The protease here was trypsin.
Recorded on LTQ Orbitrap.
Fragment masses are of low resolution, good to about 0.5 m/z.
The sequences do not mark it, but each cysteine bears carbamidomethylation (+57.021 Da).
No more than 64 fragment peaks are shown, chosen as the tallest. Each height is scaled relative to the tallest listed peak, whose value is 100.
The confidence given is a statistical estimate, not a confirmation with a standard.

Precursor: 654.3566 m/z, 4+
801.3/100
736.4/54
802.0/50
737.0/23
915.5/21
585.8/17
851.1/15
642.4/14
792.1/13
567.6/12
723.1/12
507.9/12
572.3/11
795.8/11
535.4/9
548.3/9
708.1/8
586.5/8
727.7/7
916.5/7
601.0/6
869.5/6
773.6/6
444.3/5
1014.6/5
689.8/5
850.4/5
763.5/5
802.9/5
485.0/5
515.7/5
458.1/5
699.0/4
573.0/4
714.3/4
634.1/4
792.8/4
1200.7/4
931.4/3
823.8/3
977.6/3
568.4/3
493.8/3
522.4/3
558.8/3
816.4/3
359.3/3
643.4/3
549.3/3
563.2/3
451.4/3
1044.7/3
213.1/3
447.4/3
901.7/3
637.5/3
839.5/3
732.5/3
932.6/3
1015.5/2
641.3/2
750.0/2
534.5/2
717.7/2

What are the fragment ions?
y5 548.3; y7 732.5; y8 869.5; y10^2 535.4; y11^2 585.8; y13^2 708.1; y14^2 736.4; y15^2 801.3; y16^2 850.4; y16^3 567.6; b2 213.1; b8 915.5; b9 1014.6; b9^2 507.9; b10^2 572.3; b11 1200.7; b13^2 723.1; b14^2 773.6; b18^2 977.6; y12-H2O^2 642.4; y15-H2O^2 792.1; y22-H2O^3 or y22-NH3^3 795.8; y5 M+1 549.3; b8 M+1 916.5; b9 M+1 1015.5

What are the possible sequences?
VINDRFGIVEGLMTTVHAITATQK
Match confidence: 99%

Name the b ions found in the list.
b2, b8, b9, b10, b11, b13, b14 and b18.

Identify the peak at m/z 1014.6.
The ion at m/z 1014.6 is b9, corresponding to the first 9 residues (VINDRFGIV), charge 1+.

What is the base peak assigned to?
Identity of m/z 801.3: y15^2 - the last 15 residues (EGLMTTVHAITATQK), charge 2+.

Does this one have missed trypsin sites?
n = 1; after R5.